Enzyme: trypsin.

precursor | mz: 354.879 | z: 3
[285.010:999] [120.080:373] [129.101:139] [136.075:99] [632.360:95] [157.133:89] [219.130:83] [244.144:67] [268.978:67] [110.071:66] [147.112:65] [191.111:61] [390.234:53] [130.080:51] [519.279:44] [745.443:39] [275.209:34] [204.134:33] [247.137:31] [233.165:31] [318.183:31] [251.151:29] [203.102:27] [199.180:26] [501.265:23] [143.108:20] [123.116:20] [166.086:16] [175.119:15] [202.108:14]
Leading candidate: VFAILEN[Deamidated]KK
Reliability: 0.99
Formula: C50H83N11O14 | Calculated mass: 1061.6121 Da | Share of listed intensity explained: 33%
Explained peaks:
imm. F	120.08
y(1)-H2O	129.10
y(5)	632.36
y(1)	147.11
y(3)	390.23
y(4)	519.28
y(6)	745.44
y(2)	275.21
b(3)	318.18
y(4)-H2O	501.27